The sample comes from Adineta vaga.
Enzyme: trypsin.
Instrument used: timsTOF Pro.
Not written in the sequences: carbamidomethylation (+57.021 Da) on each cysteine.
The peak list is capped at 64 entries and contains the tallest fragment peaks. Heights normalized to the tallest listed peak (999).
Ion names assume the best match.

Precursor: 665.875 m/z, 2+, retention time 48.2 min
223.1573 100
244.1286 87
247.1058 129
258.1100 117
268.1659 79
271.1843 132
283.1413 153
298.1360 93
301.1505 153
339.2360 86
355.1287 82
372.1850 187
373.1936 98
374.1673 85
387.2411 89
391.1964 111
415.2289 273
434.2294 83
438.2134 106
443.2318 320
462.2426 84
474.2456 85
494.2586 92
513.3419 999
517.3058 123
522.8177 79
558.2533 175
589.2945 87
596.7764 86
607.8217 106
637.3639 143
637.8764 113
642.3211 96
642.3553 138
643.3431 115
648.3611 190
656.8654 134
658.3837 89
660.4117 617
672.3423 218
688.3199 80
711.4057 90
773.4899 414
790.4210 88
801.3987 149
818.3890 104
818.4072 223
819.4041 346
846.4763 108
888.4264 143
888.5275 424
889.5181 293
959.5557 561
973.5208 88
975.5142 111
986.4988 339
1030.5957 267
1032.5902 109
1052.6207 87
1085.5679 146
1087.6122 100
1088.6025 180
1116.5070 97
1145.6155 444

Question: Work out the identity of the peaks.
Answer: 244.1286 is KD internal | 258.1100 is DAA internal | 268.1659 is PAV internal | 283.1413 is b3-H2O+ | 301.1505 is b3+ | 372.1850 is b4+ | 415.2289 is a5+ | 443.2318 is b5+ | 513.3419 is y5+ | 558.2533 is b6+ | 637.3639 is y12++ | 656.8654 is precursor-H2O++ | 660.4117 is y6+ | 773.4899 is y7+ | 818.4072 is b8+ | 888.5275 is y8+ | 959.5557 is y9+ | 986.4988 is b10+ | 1030.5957 is y10+ | 1085.5679 is b11+ | 1145.6155 is y11+

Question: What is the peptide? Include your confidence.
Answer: GKDAADLFPAVVK
Match probability: 99%

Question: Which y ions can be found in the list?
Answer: y5, y6, y7, y8, y9, y10, y11 and y12.

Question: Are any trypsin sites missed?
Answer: 1, located after K2.